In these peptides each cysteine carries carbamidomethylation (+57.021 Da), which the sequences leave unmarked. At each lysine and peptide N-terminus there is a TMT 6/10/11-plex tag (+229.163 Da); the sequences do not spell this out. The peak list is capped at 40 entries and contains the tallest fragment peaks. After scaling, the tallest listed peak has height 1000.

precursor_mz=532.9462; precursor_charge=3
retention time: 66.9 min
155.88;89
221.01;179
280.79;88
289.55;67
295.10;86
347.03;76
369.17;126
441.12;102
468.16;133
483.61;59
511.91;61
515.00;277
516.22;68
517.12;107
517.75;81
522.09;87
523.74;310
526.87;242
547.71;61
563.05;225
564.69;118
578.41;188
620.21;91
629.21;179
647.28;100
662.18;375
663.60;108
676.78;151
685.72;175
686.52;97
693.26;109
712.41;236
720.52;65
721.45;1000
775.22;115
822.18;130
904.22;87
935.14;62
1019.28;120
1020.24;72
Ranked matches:
#1 DFAVLEDHTLAH [99%]
Theoretical neutral mass: 1595.8147 Da
Precursor mass error: +1.3 ppm
Bond coverage: 10 of 11
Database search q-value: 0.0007
From protein: Coiled-coil domain-containing protein 50 (CCDC50, Q8IVM0)
Species: Homo sapiens
Precursor neutral mass: 1595.817 Da
Peptide ends: one end was not made by the enzyme
Residues whose order the peaks leave open: D1-F2
Fragment matches:
mz,ion
155.88,y_1
441.12,y_4
221.01,y_4^2
289.55,y_5^2
693.26,y_6
347.03,y_6^2
822.18,y_7
935.14,y_8
468.16,y_8^2
517.75,y_9^2
369.17,y_10^3
563.05,b_3
662.18,b_4
775.22,b_5
904.22,b_6
1019.28,b_7
629.21,b_9^2
685.72,b_10^2
721.45,b_11^2
620.21,b_9-H2O^2
676.78,b_10-H2O^2
712.41,b_11-H2O^2
578.41,b_8^2 or y_5
526.87,precursor-H2O^3
1020.24,b_7 13C

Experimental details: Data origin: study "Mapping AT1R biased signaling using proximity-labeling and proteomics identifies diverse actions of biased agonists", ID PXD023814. This sample is of Homo sapiens origin. The sample: material: cells (streptavidin-enriched proximity-labeled proteins); genotype: doxycycline-inducible AT1R-APEX overexpression; extract: biotin-streptavidin enrichment; method: TMT multiplexed labeling, Orbitrap. Digestion was done with trypsin. Fragmentation | CID. Fragments were measured at unit resolution, so match them within 0.5 m/z.